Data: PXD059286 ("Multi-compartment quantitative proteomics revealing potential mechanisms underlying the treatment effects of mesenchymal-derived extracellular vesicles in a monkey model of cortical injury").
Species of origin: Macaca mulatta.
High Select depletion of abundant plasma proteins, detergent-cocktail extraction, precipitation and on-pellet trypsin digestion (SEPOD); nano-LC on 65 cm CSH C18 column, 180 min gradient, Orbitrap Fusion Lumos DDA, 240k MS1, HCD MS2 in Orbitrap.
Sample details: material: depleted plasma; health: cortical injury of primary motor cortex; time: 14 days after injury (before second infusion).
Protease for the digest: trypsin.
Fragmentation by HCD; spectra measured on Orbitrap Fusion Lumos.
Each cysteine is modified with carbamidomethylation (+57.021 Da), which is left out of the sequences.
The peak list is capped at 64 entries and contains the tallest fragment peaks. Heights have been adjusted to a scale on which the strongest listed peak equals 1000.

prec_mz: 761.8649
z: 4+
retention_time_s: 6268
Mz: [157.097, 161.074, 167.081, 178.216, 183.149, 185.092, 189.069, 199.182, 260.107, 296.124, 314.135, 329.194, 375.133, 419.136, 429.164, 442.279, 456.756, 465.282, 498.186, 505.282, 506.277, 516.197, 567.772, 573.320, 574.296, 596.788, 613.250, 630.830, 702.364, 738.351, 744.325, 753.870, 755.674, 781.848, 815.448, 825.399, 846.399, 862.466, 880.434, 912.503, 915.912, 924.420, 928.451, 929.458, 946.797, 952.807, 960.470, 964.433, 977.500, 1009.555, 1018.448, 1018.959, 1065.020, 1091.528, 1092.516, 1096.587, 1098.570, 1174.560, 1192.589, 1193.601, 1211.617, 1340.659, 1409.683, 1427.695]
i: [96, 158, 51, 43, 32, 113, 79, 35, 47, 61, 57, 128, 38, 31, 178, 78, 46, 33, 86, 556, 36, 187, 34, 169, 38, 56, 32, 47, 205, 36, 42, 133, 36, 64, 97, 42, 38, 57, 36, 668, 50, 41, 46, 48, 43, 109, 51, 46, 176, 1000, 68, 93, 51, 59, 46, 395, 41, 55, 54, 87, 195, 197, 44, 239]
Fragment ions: 157.097 = int. PS-28, 161.074 = a2, 167.081 = int. PS-18, 185.092 = int. PS, 189.069 = b2, 260.107 = b3, 296.124 = int. PSE-18, 314.135 = int. PSE, 329.194 = y3, 375.133 = b4, 429.164 = int. PSED, 442.279 = y4, 456.756 = y8^2, 505.282 = y9^2, 516.197 = int. PSEDS, 573.320 = y5, 613.250 = int. PSEDSP, 702.364 = y6, 753.870 = y14-18^2, 815.448 = y7, 912.503 = y8, 952.807 = y26^3, 1009.555 = y9, 1018.448 = b19^2, 1065.020 = y19^2, 1096.587 = y10, 1193.601 = y11-18, 1211.617 = y11, 1340.659 = y12, 1409.683 = y13-18, 1427.695 = y13
Best hit: GMADQDGLKPIIDKPSEDSPPLEMLGPR with a calcium ion in place of two protons (+37.947 Da) (unlocalised) [0.90]